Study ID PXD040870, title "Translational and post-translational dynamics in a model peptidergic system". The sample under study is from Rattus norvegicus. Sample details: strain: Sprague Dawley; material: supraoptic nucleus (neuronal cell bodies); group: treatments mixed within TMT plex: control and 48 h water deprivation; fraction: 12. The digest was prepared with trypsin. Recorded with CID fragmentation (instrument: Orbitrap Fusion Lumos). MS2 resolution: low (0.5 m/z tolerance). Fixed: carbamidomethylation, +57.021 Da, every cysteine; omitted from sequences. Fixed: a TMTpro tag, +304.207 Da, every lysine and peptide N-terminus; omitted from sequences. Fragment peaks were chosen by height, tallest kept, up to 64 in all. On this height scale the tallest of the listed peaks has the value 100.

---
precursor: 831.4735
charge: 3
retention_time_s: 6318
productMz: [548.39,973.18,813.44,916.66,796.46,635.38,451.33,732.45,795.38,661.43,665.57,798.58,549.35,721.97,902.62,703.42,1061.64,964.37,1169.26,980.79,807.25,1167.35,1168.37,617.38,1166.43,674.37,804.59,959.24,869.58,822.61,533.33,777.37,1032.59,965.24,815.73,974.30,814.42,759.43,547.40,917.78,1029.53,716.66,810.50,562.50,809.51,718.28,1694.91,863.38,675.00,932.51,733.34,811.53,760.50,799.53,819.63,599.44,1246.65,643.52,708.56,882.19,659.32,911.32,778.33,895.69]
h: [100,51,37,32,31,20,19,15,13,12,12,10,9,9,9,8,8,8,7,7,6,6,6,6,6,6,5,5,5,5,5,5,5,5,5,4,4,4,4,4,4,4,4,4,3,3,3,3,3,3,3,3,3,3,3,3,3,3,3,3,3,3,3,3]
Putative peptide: LDAVTQEGQTLYAHLPK, 99%
Mods: only the fixed ones
Formula: C100[13C]14H184N24[15N]4O33
Precursor mass error: +2.2 ppm
Share of listed intensity explained: 55%
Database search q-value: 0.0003
Source protein: Spectrin repeat containing nuclear envelope protein 1 (Syne1, A0ABK0LEP2)
Protein's organism: Rattus norvegicus
Marked peaks: 451.33: y1, 533.33: b2, 548.39: y2, 549.35: y2+i, 643.52: y3-H2O, 661.43: y3, 665.57: b10-H2O²⁺, 674.37: b10²⁺, 703.42: b4, 716.66: y10²⁺, 721.97: b11-H2O²⁺, 798.58: y4, 799.53: y4+i, 804.59: b5, 869.58: y5, 895.69: y13²⁺, 916.66: b14²⁺, 932.51: b6, 973.18: b15²⁺, 980.79: y15²⁺, 1032.59: y6, 1061.64: b7, 1246.65: b9, 1694.91: b13